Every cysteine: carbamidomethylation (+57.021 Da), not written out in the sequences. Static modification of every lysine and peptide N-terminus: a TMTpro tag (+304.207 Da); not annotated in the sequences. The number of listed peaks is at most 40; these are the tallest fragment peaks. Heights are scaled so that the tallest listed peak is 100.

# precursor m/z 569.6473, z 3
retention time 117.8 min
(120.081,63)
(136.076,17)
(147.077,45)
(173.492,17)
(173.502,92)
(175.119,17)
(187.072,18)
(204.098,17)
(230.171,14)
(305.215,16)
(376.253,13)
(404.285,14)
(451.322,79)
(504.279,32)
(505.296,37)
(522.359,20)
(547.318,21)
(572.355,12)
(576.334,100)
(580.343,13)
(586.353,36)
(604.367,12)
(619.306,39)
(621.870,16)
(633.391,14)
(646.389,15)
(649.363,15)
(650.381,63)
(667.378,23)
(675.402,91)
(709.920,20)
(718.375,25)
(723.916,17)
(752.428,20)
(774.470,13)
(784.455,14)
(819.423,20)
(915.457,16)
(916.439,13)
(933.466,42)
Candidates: {"AEAVVNTVDISER": 0.99}
Theoretical neutral mass: 1705.9171 Da; Intensity explained: 40%; Bond coverage: 10 of 12; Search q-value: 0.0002; Protein match: pre-rRNA 2'-O-ribose RNA methyltransferase FTSJ3 (Ftsj3, Q9DBE9); Location: 755-767; Taxon: Mus musculus; Precursor neutral mass: 1705.920 Da
Labelled peaks:
y1: 175.119
tag ion: 305.215
b1: 376.253
y4: 504.279
b2: 505.296
b3: 576.334
y5: 619.306
b4: 675.402
y6: 718.375
b5: 774.470
y7: 819.423
y8-H2O: 915.457
y8-NH3: 916.439
y8: 933.466

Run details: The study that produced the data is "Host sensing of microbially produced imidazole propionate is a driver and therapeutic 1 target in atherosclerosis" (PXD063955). The sample under study is from Mus musculus. Proteins were digested with trypsin. Mass spectrometer: Orbitrap Fusion. Fragmentation method: HCD.